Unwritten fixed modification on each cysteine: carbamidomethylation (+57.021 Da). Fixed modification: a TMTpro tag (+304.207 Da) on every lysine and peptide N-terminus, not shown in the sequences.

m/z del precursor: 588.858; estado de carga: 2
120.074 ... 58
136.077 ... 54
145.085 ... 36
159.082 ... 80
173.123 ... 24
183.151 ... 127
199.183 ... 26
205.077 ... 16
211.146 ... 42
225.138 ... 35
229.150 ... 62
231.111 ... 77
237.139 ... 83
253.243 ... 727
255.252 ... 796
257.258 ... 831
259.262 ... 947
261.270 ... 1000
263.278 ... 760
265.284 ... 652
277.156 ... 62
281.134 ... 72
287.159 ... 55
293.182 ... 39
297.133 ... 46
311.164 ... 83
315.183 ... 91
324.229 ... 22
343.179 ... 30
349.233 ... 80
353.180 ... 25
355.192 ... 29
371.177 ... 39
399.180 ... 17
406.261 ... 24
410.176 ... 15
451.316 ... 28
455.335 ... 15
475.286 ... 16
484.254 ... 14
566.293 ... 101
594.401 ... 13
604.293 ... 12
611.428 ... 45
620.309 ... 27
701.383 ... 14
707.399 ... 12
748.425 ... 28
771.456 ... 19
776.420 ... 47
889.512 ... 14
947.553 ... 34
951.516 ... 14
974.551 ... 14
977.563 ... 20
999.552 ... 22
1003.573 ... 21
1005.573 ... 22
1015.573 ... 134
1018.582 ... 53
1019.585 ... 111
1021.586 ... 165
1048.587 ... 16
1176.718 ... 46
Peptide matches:
  TCPLLLR (0.90)
Modifications: only the fixed ones; Chemical formula: C46[13C]7H94N12[15N]2O13S; Calculated mass: 1175.7021 Da; Bond coverage: 4 of 6; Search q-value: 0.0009; From protein: Histone deacetylase complex subunit SAP18 (Sap18, A0A8C2MDA3); Location: 44-50; Taxon: Cricetulus griseus; Order not fixed by the main ion series: P3-L4, L6-R7
Fragment annotation:
611.428 → y5
771.456 → y6
406.261 → b1
566.293 → b2
776.420 → b4
889.512 → b5
594.401 → y5-NH3

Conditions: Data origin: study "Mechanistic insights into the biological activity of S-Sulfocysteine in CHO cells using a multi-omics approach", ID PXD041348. Taxon: Cricetulus griseus. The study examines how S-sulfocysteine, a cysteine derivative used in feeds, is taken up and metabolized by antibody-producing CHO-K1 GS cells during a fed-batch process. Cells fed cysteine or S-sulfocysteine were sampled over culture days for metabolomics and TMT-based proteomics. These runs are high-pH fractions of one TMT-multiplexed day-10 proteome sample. The sample: run type: fraction series; strain: CHO-K1 GS; material: cells; extract: tryptic peptides, high pH reversed-phase fraction; fraction: fraction 4. The proteins had been digested by trypsin. What were the spectra measured on? timsTOF Pro.